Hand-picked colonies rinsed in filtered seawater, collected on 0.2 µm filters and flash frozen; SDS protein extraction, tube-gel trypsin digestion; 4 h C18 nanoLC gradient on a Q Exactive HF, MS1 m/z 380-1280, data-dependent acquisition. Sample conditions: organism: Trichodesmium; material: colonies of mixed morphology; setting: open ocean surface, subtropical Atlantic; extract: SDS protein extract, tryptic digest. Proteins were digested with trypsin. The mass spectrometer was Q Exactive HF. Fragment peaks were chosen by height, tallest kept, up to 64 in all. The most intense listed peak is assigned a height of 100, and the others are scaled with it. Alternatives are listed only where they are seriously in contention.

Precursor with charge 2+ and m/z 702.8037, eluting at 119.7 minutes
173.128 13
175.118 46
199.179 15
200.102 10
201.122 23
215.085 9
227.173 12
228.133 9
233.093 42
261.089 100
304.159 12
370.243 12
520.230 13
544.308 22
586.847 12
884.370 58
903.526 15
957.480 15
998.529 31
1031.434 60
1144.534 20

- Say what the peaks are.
  y1 175.118, y2 304.159, y4 520.230, y7 884.370, y8 1031.434, b2 261.089, a2 233.093

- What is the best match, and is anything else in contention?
  MELFSNYSEER, probability 90%

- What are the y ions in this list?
  y1, y2, y4, y7 and y8.

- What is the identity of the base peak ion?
  You are looking at b2 at m/z 261.089, which corresponds to the first 2 residues (ME), charge 1+.

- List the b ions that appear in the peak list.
  b2.